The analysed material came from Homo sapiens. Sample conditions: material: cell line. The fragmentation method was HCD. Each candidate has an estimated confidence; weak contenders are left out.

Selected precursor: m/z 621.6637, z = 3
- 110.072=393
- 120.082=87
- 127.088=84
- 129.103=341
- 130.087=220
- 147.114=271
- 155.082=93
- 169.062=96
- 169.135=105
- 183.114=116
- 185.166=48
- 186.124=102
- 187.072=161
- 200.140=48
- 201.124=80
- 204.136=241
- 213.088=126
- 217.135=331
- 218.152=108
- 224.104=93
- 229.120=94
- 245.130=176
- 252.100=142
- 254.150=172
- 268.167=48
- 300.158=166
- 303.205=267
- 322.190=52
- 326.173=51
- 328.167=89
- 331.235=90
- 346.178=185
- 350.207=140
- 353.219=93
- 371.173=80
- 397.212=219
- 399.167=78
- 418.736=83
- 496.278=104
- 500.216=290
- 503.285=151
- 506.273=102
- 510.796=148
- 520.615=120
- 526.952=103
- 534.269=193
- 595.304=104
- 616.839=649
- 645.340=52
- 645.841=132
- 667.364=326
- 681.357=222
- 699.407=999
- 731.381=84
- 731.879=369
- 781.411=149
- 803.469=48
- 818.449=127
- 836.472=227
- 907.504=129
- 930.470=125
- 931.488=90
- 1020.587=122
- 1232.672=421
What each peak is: 147.114 = y1 +K | 204.136 = y2 +G | 303.205 = y3 +V | 503.285 = y5 +AE | 699.407 = y7 +PV | 350.207 = y7++ | 836.472 = y8 +H | 418.736 = y8++ | 907.504 = y9 +A | 1020.587 = y10 +L | 510.796 = y10++ | 1232.672 = y12 +PD | 616.839 = y12++ | 667.364 = y13++ +T | 229.120 = b2 +IN[Deamidated] | 129.103 = y1-H2O | 130.087 = y1-NH3 | 186.124 = y2-H2O | 818.449 = y8-H2O | 201.124 = a2 | 127.088 = GP-CO internal | 155.082 = GP internal | 213.088 = PD internal | 217.135 = PF-CO internal | 245.130 = PF internal | 268.167 = PVA internal | 300.158 = DLA internal | 322.190 = LAH internal | 326.173 = PDL internal | 328.167 = PFT-H2O internal | 346.178 = PFT internal | 397.212 = PDLA internal | 496.278 = PVAEV internal | 534.269 = PDLAH internal | 110.072 = imm H | 120.082 = imm F
First choice: IN[Deamidated]GPFTPDLAHPVAEVGK, very high
Mods: deamidation on N2
Elemental formula: C85H131N21O26
Error: +6.4 ppm
Share of listed intensity explained: 69%
From protein: Aconitate hydratase, mitochondrial (ACO2, Q99798)
Species: Homo sapiens
Precursor neutral mass: 1861.969 Da
Order taken from the database: I1-N2, G3-F5, P7-D8, P12-V13, A14-E15